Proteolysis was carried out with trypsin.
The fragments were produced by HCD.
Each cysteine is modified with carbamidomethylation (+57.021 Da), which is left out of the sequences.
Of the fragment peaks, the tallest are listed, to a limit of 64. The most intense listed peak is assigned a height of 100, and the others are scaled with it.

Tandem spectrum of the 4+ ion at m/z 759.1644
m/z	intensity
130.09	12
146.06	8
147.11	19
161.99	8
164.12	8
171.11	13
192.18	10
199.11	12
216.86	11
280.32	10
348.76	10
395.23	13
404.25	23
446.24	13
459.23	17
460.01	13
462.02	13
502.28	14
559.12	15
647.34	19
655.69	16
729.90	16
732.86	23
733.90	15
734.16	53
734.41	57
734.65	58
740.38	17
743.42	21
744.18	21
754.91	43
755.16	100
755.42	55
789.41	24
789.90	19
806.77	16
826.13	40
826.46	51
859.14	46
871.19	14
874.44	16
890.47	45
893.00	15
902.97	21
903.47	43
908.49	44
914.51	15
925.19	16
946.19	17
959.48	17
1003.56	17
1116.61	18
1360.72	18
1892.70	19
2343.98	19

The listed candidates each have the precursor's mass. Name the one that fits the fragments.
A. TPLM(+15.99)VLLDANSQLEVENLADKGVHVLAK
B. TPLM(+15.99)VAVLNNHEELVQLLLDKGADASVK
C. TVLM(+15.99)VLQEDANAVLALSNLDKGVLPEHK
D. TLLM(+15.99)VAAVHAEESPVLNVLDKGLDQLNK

B
Looking at matched b and y ions, we get 5 for A, 16 for B, 3 for C and 2 for D.

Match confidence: high, 99%
Identified fragments: 147.11 = y1, 404.25 = y4, 647.34 = y7, 890.47 = y9, 1003.56 = y10, 502.28 = y10²⁺, 1116.61 = y11, 914.51 = y17²⁺, 655.69 = y18³⁺, 826.13 = y23³⁺, 859.14 = y24³⁺, 733.90 = y27⁴⁺, 199.11 = b2, 459.23 = b4, 732.86 = b13²⁺, 789.41 = b14²⁺, 902.97 = b16²⁺, 130.09 = y1-NH3, 395.23 = b4-CH4SO, 171.11 = a2, 754.91 = precursor-NH3⁴⁺, 755.16 = precursor-NH3⁴⁺ iso1, 755.42 = precursor-NH3⁴⁺ iso2, 903.47 = b16²⁺ iso1